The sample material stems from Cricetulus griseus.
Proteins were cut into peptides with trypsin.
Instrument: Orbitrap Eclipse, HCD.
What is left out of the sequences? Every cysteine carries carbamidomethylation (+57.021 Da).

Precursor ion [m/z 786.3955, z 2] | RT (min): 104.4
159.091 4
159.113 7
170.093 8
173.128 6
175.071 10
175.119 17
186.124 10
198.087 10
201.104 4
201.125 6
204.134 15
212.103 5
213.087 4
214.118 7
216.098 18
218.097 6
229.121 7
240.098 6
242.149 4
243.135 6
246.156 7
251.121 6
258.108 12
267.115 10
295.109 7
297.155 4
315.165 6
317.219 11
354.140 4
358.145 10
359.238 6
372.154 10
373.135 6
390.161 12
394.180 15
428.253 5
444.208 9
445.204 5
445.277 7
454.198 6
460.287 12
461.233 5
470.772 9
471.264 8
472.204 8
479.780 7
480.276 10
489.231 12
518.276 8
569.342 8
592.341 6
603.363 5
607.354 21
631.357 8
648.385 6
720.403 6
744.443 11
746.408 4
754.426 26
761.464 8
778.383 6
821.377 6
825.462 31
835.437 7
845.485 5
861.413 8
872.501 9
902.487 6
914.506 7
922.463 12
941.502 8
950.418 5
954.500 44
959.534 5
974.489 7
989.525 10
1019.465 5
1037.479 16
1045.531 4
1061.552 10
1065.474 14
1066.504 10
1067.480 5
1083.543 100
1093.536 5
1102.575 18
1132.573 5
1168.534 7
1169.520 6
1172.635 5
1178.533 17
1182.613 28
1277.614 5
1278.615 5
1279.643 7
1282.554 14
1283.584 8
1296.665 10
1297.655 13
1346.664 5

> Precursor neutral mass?
Multiplying (m/z − 1.00728) by 2 gives a neutral mass of 1570.776 Da.

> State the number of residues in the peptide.
14 amino acid residues.

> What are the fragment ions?
- b2, 175.071
- y1, 175.119
- y2, 246.156
- b3-H2O, 258.108
- int TNV-H2O, 297.155
- int TNV, 315.165
- y3, 359.238
- b4-H2O, 372.154
- b4-NH3, 373.135
- b4, 390.161
- int TNVE, 444.208
- y4, 460.287
- a5, 461.233
- b5-NH3, 472.204
- b5, 489.231
- y5, 607.354
- y6, 754.426
- y7, 825.462
- y8, 954.500
- y9, 1083.543
- y10, 1182.613
- y11-NH3, 1279.643
- y11, 1296.665

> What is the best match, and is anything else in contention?
SSTNVEEAFFTLAR - 90%

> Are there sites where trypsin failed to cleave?
No missed cleavages.

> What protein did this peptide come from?
small monomeric GTPase (Rab8b, G3H515), residues 154 to 167.

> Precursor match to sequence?
We calculate m/z 786.3886, so the error is +8.7 ppm.